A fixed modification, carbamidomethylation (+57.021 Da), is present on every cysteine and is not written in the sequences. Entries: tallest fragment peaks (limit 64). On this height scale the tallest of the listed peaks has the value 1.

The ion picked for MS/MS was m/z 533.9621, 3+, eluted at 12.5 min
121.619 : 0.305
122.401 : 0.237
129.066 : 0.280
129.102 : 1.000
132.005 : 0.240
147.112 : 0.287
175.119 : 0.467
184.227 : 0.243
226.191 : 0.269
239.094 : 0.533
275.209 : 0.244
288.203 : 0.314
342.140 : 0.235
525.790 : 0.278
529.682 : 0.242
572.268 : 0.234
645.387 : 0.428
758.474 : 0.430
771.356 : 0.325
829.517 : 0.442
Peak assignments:
| m/z | ion |
|---|---|
| 147.112 | y1 +K |
| 275.209 | y2 +K |
| 645.387 | y5 +EQI |
| 758.474 | y6 +I |
| 829.517 | y7 +A |
| 572.268 | b5 |
| 771.356 | b7 +QA |
| 129.102 | y1-H2O |
Ranked matches:
1) KEEQGQAAIEQIKK	probable
Modifications: none | Molecular formula: C68H118N20O24 | Calculated monoisotopic mass: 1598.8628 Da | Precursor error: +1.1 ppm | Bonds covered: 6 of 13 | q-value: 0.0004 | Organism: Aspergillus brasiliensis | Precursor neutral mass: 1598.864 Da

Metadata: Organism: Aspergillus brasiliensis CBS 101740. Conditions of this sample: strain: CBS 101740; material: conidia; treatment: pulsed light; dose: 1.24 J/cm2. Proteins were digested with trypsin. Mass spectrometer used: Q Exactive HF.